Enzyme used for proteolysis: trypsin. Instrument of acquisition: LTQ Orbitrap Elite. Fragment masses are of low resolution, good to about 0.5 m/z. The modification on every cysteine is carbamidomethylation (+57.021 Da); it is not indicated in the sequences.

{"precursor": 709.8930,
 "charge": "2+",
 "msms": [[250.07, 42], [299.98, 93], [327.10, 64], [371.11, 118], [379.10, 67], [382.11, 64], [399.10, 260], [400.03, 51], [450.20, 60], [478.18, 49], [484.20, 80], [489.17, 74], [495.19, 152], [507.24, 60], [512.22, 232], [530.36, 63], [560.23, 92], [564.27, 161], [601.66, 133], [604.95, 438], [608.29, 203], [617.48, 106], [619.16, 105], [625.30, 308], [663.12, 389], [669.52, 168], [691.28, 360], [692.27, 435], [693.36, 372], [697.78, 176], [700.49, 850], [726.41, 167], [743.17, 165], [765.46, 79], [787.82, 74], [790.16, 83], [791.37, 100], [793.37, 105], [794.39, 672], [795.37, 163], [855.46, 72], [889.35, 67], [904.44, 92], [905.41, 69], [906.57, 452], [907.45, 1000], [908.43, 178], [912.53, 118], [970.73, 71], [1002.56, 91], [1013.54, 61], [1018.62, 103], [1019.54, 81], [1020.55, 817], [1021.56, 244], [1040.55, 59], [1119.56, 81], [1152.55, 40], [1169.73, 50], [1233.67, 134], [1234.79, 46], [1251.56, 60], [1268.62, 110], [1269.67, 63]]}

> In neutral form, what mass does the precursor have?
1417.771 Da, found by subtracting 1.00728 from the m/z and multiplying the difference by 2.

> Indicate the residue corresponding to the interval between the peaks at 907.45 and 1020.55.
Gap of 113.10 observed, consistent with residue mass 113.08 for leucine or isoleucine (L/I).

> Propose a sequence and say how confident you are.
1) GQNVLLTENAEVK[Label:2H(4)] - very high

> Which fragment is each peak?
250.07 → y2
299.98 → b3
371.11 → a4
379.10 → y3
382.11 → b4-NH3
399.10 → b4
400.03 → b4 M+1
450.20 → y4
484.20 → a5
495.19 → b5-NH3
512.22 → b5
560.23 → y10²⁺
564.27 → y5
608.29 → b6-NH3
617.48 → y11²⁺
625.30 → b6
693.36 → y6
700.49 → precursor-H2O²⁺
726.41 → b7
794.39 → y7
795.37 → y7 M+1
855.46 → b8
907.45 → y8
908.43 → y8 M+1
1002.56 → y9-H2O
1020.55 → y9
1021.56 → y9 M+1
1040.55 → b10
1119.56 → y10
1152.55 → b11-NH3
1169.73 → b11
1233.67 → y11
1234.79 → y11 M+1
1251.56 → b12-NH3
1268.62 → b12
1269.67 → b12 M+1

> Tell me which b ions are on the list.
b3, b4, b5, b6, b7, b8, b10, b11 and b12.

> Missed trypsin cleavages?
No, none.